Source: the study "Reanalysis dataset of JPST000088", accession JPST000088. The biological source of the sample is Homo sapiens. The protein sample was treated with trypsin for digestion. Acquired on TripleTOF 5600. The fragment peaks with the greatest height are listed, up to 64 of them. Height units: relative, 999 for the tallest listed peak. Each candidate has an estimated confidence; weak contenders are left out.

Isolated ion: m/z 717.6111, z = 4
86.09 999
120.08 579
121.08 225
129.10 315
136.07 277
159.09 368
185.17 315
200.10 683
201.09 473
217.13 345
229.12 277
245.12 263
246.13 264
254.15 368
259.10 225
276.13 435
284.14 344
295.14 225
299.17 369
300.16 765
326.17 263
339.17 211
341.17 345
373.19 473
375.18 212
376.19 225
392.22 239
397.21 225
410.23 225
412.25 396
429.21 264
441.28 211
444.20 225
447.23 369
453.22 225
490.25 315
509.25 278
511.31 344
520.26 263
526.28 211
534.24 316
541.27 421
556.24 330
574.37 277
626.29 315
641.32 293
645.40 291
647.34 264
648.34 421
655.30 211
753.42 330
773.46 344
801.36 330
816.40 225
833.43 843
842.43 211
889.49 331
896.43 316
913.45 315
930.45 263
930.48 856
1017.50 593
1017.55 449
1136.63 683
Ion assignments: {"534.24": "y(4)", "647.34": "y(5)", "833.43": "y(6)", "930.48": "y(7)", "1017.50": "y(8)", "509.25": "y(8) 2+", "200.10": "b(2)", "299.17": "b(3)", "412.25": "b(4)", "753.42": "b(7)", "816.40": "y(6)-NH3", "913.45": "y(7)-NH3", "429.21": "internal-WIE", "655.30": "internal-PWIEE", "86.09": "Imm-L/I", "120.08": "Imm-F", "136.07": "Imm-Y", "159.09": "Imm-W"}
Peptide call: AQVLVNQFWETYEELSPWIEETR (prob. 90%)
Modifications: none
Chemical formula: C132H191N31O41
Calculated mass: 2866.3814 Da
Mass error: +11.8 ppm
Explained intensity: 36%
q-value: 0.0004
Protein: Microtubule-actin cross-linking factor 1, isoforms 6/7 (MACF1, O94854)
Protein's organism: Homo sapiens
Observed mass: 2866.415 Da
Stretches of unproven order: A1-Q2, V5-Q7, F8-L15, E20-R23